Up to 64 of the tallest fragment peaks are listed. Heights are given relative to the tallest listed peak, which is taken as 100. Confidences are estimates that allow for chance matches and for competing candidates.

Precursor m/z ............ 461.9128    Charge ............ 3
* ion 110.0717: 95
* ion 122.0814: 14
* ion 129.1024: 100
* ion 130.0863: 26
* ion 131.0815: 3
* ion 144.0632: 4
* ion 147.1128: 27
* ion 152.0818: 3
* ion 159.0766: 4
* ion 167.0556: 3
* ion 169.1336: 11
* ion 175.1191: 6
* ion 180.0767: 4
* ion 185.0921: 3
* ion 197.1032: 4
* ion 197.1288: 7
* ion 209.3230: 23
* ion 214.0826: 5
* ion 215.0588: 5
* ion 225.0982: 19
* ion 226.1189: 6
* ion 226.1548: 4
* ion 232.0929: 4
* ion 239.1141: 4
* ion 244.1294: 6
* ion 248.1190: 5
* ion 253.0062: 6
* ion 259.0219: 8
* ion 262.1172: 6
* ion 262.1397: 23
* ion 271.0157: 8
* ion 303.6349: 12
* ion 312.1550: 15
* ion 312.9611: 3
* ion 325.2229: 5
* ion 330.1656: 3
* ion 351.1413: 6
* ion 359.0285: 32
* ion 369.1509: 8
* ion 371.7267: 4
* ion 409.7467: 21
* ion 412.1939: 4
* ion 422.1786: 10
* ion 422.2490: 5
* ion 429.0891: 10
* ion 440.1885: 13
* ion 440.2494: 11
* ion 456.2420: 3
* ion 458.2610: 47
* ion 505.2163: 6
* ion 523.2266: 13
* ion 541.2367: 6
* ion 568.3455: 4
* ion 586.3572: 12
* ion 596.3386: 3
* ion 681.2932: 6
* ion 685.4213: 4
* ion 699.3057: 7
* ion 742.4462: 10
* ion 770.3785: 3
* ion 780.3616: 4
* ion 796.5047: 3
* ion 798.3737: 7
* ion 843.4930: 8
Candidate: HSGSATTGVKPVDK (prob. 99%)
Modified residues: none; Molecular formula: C58H98N18O21; Theoretical neutral mass: 1382.7154 Da; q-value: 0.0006; Neutral mass: 1382.717 Da
What each peak is:
  129.1024 y1-H2O
  110.0717 Imm-H
  458.2610 y4
  147.1128 y1
  130.0863 y1-NH3
  262.1397 y2
  225.0982 b2
  312.1550 internal PVD
  523.2266 b6-H2O
  440.1885 b5
  586.3572 y5
  169.1336 internal PV-CO
  440.2494 y4-H2O
  422.1786 b5-H2O
  742.4462 y7
  843.4930 y8
  369.1509 b4
  699.3057 b8
  197.1288 internal PV
  798.3737 b9
  681.2932 b8-H2O
  262.1172 b6-H2O²⁺
  351.1413 b4-H2O
  244.1294 y2-H2O
  541.2367 b6
  422.2490 y8²⁺
  325.2229 internal VKP
  214.0826 internal SGS-H2O
  371.7267 y7²⁺
  412.1939 a5
  780.3616 b9-H2O
  226.1548 internal KP
  197.1032 a2
  685.4213 y6
  568.3455 y5-H2O
  159.0766 internal SA
  232.0929 internal SGS
  131.0815 internal SA-CO
  456.2420 parent-NH3³⁺
  770.3785 a9

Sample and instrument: Organism of origin: Macrostomum lignano. Conditions of this sample: strain: DV1. Protease: trypsin. Run on Q Exactive, fragmented with HCD.